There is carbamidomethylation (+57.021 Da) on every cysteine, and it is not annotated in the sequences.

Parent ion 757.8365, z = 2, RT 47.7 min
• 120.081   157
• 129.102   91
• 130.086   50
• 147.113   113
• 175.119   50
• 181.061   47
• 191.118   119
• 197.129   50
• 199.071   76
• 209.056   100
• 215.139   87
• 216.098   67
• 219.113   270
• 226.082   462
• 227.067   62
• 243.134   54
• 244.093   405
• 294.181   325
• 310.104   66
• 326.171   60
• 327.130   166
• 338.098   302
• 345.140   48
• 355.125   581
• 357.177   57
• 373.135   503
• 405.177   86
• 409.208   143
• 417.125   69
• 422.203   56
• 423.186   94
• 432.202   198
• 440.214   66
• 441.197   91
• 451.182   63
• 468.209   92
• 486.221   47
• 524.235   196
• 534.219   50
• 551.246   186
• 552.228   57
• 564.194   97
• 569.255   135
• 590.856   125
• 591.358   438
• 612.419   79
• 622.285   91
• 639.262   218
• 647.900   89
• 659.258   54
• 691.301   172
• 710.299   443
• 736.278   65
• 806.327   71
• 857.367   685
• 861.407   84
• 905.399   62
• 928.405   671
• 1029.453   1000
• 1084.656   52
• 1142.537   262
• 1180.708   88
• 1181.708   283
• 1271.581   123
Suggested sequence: ENELTAFADDDFK (prob. 0.99)
Mods: none
Calculated mass: 1513.6573 Da
Error: +0.8 ppm
Cleavages seen: 11 of 12
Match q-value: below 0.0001
Protein match: Nucleotide-binding protein H16_A3060 (H16_A3060, Q0K786)
Organism: Cupriavidus necator
Order not fixed by the main ion series: E1-N2
Peak labels:
147.113: y1
294.181: y2
409.208: y3
524.235: y4
639.262: y5
710.299: y6
857.367: y7
928.405: y8
1029.453: y9
1142.537: y10
1271.581: y11
244.093: b2
373.135: b3
486.221: b4
129.102: y1-H2O
130.086: y1-NH3
226.082: b2-H2O
227.067: b2-NH3
355.125: b3-H2O
468.209: b4-H2O
569.255: b5-H2O
216.098: a2
345.140: a3
191.118: internal AF-CO
197.129: internal LT-H2O
215.139: internal LT
219.113: internal AF
243.134: internal EL
357.177: internal NEL
405.177: internal AFAD
417.125: internal ADDD
120.081: imm F

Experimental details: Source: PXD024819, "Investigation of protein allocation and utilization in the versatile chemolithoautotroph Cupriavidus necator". Organism: Cupriavidus necator H16. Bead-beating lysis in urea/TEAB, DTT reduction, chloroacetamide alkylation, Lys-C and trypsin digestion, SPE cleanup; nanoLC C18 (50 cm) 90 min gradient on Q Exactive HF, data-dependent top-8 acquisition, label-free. The sample: strain: H16 (DSM 428); genome: GCA_000009285.2; material: whole cells; setting: chemostat steady state; medium: minimal medium, ammonium limitation (fructose carbon source); dilution rate: 0.25 per hour. Protein digestion was performed with trypsin. The instrument was Q Exactive HF, and the fragmentation method was HCD.